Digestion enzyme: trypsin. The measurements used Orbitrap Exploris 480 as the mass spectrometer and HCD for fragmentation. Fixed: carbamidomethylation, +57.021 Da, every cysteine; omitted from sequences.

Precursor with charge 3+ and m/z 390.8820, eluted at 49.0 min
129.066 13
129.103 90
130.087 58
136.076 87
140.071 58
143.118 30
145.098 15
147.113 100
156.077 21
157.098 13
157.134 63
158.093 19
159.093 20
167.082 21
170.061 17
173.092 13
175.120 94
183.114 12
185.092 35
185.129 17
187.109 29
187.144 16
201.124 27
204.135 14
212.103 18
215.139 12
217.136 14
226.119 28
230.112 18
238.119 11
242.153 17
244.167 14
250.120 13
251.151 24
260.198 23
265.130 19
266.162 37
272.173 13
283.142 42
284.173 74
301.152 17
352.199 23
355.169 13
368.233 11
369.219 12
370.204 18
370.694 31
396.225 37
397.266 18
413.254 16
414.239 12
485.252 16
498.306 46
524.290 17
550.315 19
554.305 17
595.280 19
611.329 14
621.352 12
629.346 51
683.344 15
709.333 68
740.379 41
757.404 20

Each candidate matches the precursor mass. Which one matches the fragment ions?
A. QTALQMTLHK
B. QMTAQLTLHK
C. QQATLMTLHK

Candidate A, QTALQMTLHK.

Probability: 0.99
Marked peaks: 129.10: y1-H2O, 130.09: y1-NH3, 147.11: y1, 212.10: b2-H2O, 230.11: b2, 266.16: y2-H2O, 283.14: b3-H2O, 284.17: y2, 301.15: b3, 352.20: internal TLH, 370.20: y6-H2O(2+), 370.69: y6-NH3(2+), 396.23: b4-H2O, 414.24: b4, 498.31: y4, 524.29: b5-H2O, 611.33: y5-H2O, 629.35: y5, 740.38: y6-NH3, 757.40: y6